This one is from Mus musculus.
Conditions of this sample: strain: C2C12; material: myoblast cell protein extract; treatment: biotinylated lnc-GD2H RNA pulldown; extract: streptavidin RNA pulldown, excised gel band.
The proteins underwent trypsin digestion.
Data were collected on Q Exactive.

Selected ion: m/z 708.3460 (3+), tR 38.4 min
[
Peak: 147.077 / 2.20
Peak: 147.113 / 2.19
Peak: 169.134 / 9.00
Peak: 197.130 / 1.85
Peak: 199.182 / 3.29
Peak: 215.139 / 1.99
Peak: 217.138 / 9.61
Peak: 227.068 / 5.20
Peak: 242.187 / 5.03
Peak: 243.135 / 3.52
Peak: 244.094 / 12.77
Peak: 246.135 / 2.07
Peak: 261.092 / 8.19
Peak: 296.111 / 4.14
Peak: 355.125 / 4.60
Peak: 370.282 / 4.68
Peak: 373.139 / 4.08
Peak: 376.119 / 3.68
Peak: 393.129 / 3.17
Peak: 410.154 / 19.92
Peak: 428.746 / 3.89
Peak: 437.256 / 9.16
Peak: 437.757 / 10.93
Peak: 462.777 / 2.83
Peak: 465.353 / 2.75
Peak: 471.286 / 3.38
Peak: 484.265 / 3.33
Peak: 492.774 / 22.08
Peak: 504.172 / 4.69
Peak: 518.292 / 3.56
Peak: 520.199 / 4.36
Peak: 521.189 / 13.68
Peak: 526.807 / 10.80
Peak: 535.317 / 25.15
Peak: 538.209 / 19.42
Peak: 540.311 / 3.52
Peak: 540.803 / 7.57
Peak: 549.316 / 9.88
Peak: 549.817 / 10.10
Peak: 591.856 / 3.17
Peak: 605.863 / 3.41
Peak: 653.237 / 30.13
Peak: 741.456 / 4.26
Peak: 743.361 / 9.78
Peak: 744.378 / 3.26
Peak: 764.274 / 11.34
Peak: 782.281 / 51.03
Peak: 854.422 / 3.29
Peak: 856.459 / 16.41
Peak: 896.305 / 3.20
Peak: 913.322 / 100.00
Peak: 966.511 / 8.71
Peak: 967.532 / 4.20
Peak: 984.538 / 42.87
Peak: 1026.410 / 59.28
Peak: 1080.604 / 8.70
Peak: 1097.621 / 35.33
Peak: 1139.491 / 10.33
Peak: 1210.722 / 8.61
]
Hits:
1) LKKLEEDQIIMEDQNC[+45.9877]K (0.99)
Mods: methylthio (MMTS) blocking on C16 | Elemental formula: C88H151N23O31S3 | Precursor error: +2.5 ppm | Intensity explained: 78% | Bond coverage: 13 of 16 | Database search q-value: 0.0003 | Source protein: Myosin-9 (Myh9, Q8VDD5) | Location: 973-989 | Measured neutral mass: 2122.016 Da | Order taken from the database: L1-K2, L4-E6
Peaks accounted for: 147.113 y1, 215.139 internal LE-CO, 242.187 b2, 243.135 internal LE, 244.094 internal DQ, 261.092 y4-NH3 2+, 296.111 y2, 355.125 internal EDQ-H2O, 370.282 b3, 373.139 internal EDQ, 376.119 internal MED, 393.129 y3-NH3, 410.154 y3, 428.746 b7 2+, 465.353 b4-H2O, 484.265 b8-NH3 2+, 492.774 b8 2+, 520.199 y4-H2O, 521.189 y4-NH3, 538.209 y4, 540.311 b9-H2O 2+, 540.803 b9-NH3 2+, 549.316 b9 2+, 549.817 b9 2+ 13C, 605.863 b10 2+, 653.237 y5, 741.456 b6, 764.274 y6-H2O, 782.281 y6, 896.305 y7-NH3, 913.322 y7, 984.538 b8, 1026.410 y8, 1080.604 b9-NH3, 1097.621 b9, 1139.491 y9, 1210.722 b10